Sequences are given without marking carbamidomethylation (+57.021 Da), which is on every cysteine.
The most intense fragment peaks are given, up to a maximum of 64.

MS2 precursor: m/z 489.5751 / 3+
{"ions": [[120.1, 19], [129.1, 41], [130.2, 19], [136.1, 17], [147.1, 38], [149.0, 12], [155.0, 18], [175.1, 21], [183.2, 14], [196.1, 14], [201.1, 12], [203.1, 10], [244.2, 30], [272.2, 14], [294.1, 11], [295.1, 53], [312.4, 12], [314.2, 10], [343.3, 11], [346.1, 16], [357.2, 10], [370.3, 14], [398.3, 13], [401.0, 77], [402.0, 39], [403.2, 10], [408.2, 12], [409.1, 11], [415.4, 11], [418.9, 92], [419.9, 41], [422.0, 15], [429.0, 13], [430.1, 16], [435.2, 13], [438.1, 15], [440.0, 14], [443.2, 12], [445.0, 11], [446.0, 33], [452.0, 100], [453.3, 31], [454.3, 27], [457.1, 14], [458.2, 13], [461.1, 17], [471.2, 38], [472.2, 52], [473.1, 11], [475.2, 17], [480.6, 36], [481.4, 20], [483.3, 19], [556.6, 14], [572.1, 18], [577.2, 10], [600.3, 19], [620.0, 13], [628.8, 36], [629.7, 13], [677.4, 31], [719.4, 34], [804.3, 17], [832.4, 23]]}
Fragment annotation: y12+++ = 452.0, y10+++ = 401.0, y7+++ or y2-NH3 = 295.1, y11++ = 628.8, b9++ = 446.0, y12++ = 677.4, y1 = 175.1, imm(F) = 120.1, y10++ = 600.3, a2 = 183.2, y3 = 440.0, y2 = 312.4, y4 = 577.2
Top hit: IPGSTEAFSHQHR
Confidence in the match: 90%
PTMs: none | Formula: C63H95N21O20 | Theoretical neutral mass: 1465.7062 Da | Precursor error: -1.9 ppm | Matched intensity: 30% | Taxon: Mus musculus | Order taken from the database: S4-S9

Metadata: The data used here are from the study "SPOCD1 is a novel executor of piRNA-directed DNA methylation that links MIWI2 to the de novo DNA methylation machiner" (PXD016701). The sample derives from Mus musculus. Recorded for this sample: material: foetal testis; time: embryonic day 16.5; genotype: Spocd1 HA-tagged (Spocd1HA/+); treatment: benzonase; extract: anti-HA immunoprecipitation. Digestion was done with trypsin. Spectra were recorded on Orbitrap Fusion Lumos using HCD fragmentation. The fragment scans are low resolution (about ±0.5 m/z).